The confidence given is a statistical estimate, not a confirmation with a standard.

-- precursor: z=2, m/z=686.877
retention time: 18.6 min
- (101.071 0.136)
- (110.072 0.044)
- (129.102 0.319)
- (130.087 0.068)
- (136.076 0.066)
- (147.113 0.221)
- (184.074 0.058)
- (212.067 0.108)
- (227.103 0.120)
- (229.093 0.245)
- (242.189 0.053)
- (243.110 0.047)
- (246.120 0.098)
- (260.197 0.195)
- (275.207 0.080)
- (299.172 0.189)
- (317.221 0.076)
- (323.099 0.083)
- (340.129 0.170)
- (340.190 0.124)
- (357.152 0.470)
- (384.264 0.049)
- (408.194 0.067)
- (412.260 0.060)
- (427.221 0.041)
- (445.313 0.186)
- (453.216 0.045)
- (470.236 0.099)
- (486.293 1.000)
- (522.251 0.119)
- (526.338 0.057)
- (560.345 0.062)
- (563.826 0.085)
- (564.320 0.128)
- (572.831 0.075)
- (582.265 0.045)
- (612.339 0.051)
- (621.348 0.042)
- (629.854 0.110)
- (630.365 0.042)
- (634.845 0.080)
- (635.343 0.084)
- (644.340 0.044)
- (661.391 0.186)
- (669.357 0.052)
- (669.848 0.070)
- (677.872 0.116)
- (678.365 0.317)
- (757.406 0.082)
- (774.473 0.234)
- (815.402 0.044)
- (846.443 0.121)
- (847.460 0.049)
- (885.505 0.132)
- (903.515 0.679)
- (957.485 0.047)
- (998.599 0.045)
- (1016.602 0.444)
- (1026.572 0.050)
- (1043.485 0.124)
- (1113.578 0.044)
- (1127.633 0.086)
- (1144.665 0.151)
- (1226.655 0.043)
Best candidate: NNQIELTDKGIK
Reliability: 99%
PTMs: none
Explained intensity: 60%
Backbone bonds with an ion: 11 of 11
Protein: Protein translocase subunit SecA (secA, F0RFD6)
Protein positions: 425-436
Observed mass: 1371.739 Da
Marked peaks: 147.113 = y1+; 260.197 = y2+; 317.221 = y3+; 445.313 = y4+; 560.345 = y5+; 661.391 = y6+; 774.473 = y7+; 903.515 = y8+; 1016.602 = y9+; 1144.665 = y10+; 572.831 = y10++; 629.854 = y11++; 229.093 = b2+; 357.152 = b3+; 470.236 = b4+; 129.102 = y1-H2O+; 130.087 = y1-NH3+; 885.505 = y8-H2O+; 998.599 = y9-H2O+; 1127.633 = y10-NH3+; 563.826 = y10-H2O++; 564.320 = y10-NH3++; 621.348 = y11-NH3++; 212.067 = b2-NH3+; 340.129 = b3-NH3+; 677.872 = prec-H2O++; 678.365 = prec-NH3++; 243.110 = internal NQ; 101.071 = Imm-Q

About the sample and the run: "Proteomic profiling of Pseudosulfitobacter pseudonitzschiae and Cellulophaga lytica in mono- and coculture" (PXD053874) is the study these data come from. Species listed for the study: Cellulophaga lytica and Pseudosulfitobacter pseudonitzschiae. Digestion of the proteins employed trypsin. Instrument and fragmentation method: Orbitrap Exploris 480, HCD.